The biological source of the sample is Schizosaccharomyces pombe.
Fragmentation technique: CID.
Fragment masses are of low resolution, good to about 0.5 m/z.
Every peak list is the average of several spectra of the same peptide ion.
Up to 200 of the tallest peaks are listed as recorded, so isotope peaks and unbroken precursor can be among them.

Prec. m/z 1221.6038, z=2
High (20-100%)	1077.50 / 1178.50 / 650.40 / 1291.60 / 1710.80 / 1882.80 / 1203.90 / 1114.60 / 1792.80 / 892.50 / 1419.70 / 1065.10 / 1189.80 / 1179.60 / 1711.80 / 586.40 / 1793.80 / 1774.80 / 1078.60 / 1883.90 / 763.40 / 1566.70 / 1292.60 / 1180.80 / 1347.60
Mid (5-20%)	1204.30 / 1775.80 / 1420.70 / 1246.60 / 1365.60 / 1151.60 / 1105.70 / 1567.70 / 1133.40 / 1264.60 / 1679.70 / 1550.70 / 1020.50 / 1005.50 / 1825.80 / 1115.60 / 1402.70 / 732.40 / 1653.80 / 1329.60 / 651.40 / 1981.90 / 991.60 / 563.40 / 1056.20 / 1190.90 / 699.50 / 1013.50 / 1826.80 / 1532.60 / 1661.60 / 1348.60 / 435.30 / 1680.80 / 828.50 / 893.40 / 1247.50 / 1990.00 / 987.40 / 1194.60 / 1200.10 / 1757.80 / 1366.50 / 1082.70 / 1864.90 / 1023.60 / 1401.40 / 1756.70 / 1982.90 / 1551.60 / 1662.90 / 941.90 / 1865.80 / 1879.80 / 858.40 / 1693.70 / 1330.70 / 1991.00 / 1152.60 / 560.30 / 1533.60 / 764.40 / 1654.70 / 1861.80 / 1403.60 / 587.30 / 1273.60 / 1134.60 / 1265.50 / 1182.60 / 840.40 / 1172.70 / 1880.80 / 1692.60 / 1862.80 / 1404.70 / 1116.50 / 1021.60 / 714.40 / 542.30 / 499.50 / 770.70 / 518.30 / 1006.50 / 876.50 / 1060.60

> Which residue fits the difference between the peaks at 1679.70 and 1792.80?
The distance between the peaks is 113.10, which fits the residue mass of leucine or isoleucine (L/I), 113.08.

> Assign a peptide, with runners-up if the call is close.
TIVM(ox)VGDGSFQLTGQEISQM(ox)IR
Reliability: 99%
Other contenders: none

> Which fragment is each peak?
| m/z | ion |
|---|---|
| 435.30 | y3 |
| 542.30 | b5-H2O |
| 560.30 | b5 |
| 563.40 | y4 |
| 650.40 | y5 |
| 651.40 | y5+i |
| 714.40 | b7-H2O |
| 732.40 | b7 |
| 763.40 | y6 |
| 764.40 | y6+i |
| 858.40 | b9-H2O |
| 876.50 | b9 |
| 892.50 | y7 |
| 893.40 | y7+i |
| 941.90 | y17²⁺ |
| 991.60 | y18²⁺ |
| 1005.50 | b10-H2O |
| 1006.50 | b10-H2O+i |
| 1020.50 | y8 |
| 1021.60 | y8+i |
| 1060.60 | y9-NH3 |
| 1065.10 | y19²⁺ |
| 1077.50 | y9 |
| 1078.60 | y9+i |
| 1114.60 | y20²⁺ |
| 1133.40 | b11-H2O |
| 1151.60 | b11 |
| 1152.60 | b11+i |
| 1178.50 | y10 |
| 1179.60 | y10+i |
| 1246.60 | b12-H2O |
| 1247.50 | b12-H2O+i |
| 1264.60 | b12 |
| 1265.50 | b12+i |
| 1273.60 | y11-H2O |
| 1291.60 | y11 |
| 1292.60 | y11+i |
| 1347.60 | b13-H2O |
| 1365.60 | b13 |
| 1366.50 | b13+i |
| 1402.70 | y12-NH3 |
| 1403.60 | y12-NH3+i |
| 1419.70 | y12 |
| 1420.70 | y12+i |
| 1532.60 | b15-H2O |
| 1550.70 | b15 |
| 1551.60 | b15+i |
| 1566.70 | y13 |
| 1567.70 | y13+i |
| 1653.80 | y14 |
| 1654.70 | y14+i |
| 1679.70 | b16 |
| 1680.80 | b16+i |
| 1710.80 | y15 |
| 1711.80 | y15+i |
| 1774.80 | b17-H2O |
| 1792.80 | b17 |
| 1793.80 | b17+i |
| 1825.80 | y16 |
| 1826.80 | y16+i |
| 1861.80 | b18-H2O |
| 1879.80 | b18 |
| 1880.80 | b18+i |
| 1882.80 | y17 |
| 1883.90 | y17+i |
| 1981.90 | y18 |
| 1982.90 | y18+i |
| 1990.00 | b19-H2O |

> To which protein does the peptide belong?
Probable pyruvate decarboxylase Pdc101 (pdc101, Q92345), residues 440 to 461.

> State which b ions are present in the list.
b5, b7, b9, b11, b12, b13, b15, b16, b17 and b18.

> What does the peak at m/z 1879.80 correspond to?
Identity of m/z 1879.80: b18 - the first 18 residues (TIVMVGDGSFQLTGQEIS), charge 1+.

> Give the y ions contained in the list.
y3, y4, y5, y6, y7, y8, y9, y10, y11, y12, y13, y14, y15, y16, y17, y18, y19 and y20.